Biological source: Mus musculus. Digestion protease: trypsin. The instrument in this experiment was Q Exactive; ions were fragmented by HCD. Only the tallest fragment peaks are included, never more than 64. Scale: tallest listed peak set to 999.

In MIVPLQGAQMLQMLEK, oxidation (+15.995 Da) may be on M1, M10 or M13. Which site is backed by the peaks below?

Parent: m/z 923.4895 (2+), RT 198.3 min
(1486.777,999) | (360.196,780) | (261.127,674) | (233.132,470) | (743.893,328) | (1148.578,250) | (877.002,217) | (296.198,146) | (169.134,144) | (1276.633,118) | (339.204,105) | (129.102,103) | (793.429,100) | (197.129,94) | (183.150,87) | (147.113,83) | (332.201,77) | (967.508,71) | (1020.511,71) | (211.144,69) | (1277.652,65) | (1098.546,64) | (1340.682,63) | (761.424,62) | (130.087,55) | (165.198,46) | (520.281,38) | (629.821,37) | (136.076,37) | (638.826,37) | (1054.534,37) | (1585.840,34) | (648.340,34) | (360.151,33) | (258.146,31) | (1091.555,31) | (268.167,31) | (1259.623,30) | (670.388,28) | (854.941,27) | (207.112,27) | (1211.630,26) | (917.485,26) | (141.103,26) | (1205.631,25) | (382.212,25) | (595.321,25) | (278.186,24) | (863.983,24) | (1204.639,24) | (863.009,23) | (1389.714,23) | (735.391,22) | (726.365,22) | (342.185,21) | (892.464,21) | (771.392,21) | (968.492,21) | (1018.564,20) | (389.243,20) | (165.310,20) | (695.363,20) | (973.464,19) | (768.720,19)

M1 is the modified position, so the peptide reads M[Oxidation]IVPLQGAQMLQMLEK. Modification at M1 explains b2 at 261.127, b3 at 360.196 and y13 at 1486.777; modification at M10 does not. A fit to b2 at 261.127, b3 at 360.196 and y13 at 1486.777 is obtained with M1 and not with M13.

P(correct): 0.99
Peak identities:
ion	m/z
y1	147.113
y3	389.243
y4	520.281
y5	648.340
y6	761.424
y7	892.464
y8	1020.511
y9	1091.555
y10	1148.578
y11	1276.633
y11++	638.826
y12	1389.714
y12++	695.363
y13	1486.777
y13++	743.893
y14	1585.840
y14++	793.429
b2	261.127
b3	360.196
y1-H2O	129.102
y1-NH3	130.087
y2-H2O	258.146
y11-NH3	1259.623
y11-H2O++	629.821
y13-NH3++	735.391
b2-CH4SO	197.129
b3-CH4SO	296.198
b3-H2O	342.185
a2	233.132
a3	332.201
internal PL-CO	183.150
internal PL	211.144
internal PLQ	339.204
internal PLQGAQ	595.321